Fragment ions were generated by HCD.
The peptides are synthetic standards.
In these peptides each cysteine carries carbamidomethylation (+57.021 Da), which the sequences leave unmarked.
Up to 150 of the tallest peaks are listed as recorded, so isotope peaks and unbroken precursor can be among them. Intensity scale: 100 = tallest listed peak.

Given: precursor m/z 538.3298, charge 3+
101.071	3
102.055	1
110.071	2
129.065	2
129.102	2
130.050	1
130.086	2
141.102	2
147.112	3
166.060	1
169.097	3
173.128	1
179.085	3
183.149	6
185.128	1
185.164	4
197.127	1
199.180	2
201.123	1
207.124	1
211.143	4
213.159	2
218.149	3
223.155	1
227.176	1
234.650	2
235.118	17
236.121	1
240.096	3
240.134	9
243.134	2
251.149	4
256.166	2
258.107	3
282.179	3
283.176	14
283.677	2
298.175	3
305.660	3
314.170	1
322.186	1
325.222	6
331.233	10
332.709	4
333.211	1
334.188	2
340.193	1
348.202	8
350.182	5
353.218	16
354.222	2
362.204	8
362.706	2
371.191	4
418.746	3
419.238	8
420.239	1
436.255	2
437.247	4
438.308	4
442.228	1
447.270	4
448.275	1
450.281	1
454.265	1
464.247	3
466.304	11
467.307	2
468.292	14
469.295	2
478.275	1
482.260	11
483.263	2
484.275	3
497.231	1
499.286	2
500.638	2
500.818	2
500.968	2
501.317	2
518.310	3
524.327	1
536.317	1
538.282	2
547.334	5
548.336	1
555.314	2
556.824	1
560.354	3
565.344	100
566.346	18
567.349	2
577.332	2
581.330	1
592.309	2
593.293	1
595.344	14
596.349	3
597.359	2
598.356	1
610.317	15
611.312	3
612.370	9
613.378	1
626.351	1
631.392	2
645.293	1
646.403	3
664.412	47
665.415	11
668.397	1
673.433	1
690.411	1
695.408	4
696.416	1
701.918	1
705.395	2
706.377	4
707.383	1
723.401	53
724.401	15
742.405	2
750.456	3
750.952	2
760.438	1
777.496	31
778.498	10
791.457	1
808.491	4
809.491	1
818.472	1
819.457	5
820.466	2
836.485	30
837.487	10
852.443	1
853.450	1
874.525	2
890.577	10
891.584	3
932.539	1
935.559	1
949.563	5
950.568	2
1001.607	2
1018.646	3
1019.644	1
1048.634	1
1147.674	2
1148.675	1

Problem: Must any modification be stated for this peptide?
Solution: Modifications to report: none.

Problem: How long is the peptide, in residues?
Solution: Residues: 15.

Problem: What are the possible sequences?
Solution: LPAAIEQLIVPHLAK
Conf.: 99%

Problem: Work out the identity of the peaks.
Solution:
| m/z | ion |
|---|---|
| 101.071 | imm(Q) |
| 102.055 | imm(E) |
| 110.071 | imm(H) |
| 129.102 | y1-H2O |
| 130.086 | y1-NH3 |
| 141.102 | PA-CO internal |
| 147.112 | y1 |
| 169.097 | PA internal |
| 183.149 | a2 |
| 185.128 | AI internal |
| 185.164 | IV-CO internal |
| 197.127 | VP internal |
| 199.180 | LI-CO internal |
| 201.123 | y2-NH3 |
| 207.124 | PH-CO internal |
| 211.143 | b2 |
| 213.159 | IV internal |
| 218.149 | y2 |
| 223.155 | HL-CO internal |
| 227.176 | LI internal |
| 234.650 | y4 2+ |
| 235.118 | PH internal |
| 236.121 | PH internal isotope |
| 240.096 | EQ-H2O internal |
| 240.134 | PAA internal |
| 243.134 | IE internal |
| 251.149 | HL internal |
| 256.166 | AAI internal |
| 258.107 | EQ internal |
| 282.179 | b3 |
| 283.176 | y5 2+ |
| 283.677 | y5 2+ isotope |
| 314.170 | AIE internal |
| 322.186 | HLA internal |
| 325.222 | a4 |
| 331.233 | y3 |
| 332.709 | y6 2+ |
| 333.211 | y6 2+ isotope |
| 334.188 | VPH internal |
| 348.202 | PHL internal |
| 353.218 | b4 |
| 354.222 | b4 isotope |
| 371.191 | IEQ internal |
| 419.238 | PHLA internal |
| 420.239 | PHLA internal isotope |
| 438.308 | a5 |
| 442.228 | AIEQ internal |
| 447.270 | IVPH internal |
| 448.275 | IVPH internal isotope |
| 450.281 | y4-H2O |
| 466.304 | b5 |
| 467.307 | b5 isotope |
| 468.292 | y4 |
| 469.295 | y4 isotope |
| 482.260 | PAAIE internal |
| 483.263 | PAAIE internal isotope |
| 484.275 | IEQL internal |
| 500.638 | y14 3+ |
| 500.968 | y14 3+ isotope |
| 565.344 | y5 |
| 566.346 | y5 isotope |
| 567.349 | a6 |
| 577.332 | b6-H2O |
| 595.344 | b6 |
| 596.349 | b6 isotope |
| 610.317 | PAAIEQ internal |
| 664.412 | y6 |
| 665.415 | y6 isotope |
| 695.408 | a7 |
| 696.416 | a7 isotope |
| 701.918 | y13 2+ |
| 705.395 | b7-H2O |
| 706.377 | b7-NH3 |
| 707.383 | b7-NH3 isotope |
| 723.401 | b7 |
| 724.401 | b7 isotope |
| 750.456 | y14 2+ |
| 750.952 | y14 2+ isotope |
| 777.496 | y7 |
| 778.498 | y7 isotope |
| 808.491 | a8 |
| 809.491 | a8 isotope |
| 818.472 | b8-H2O |
| 819.457 | b8-NH3 |
| 820.466 | b8-NH3 isotope |
| 836.485 | b8 |
| 837.487 | b8 isotope |
| 890.577 | y8 |
| 891.584 | y8 isotope |
| 932.539 | b9-NH3 |
| 949.563 | b9 |
| 950.568 | b9 isotope |
| 1001.607 | y9-NH3 |
| 1018.646 | y9 |
| 1019.644 | y9 isotope |
| 1048.634 | b10 |
| 1147.674 | y10 |
| 1148.675 | y10 isotope |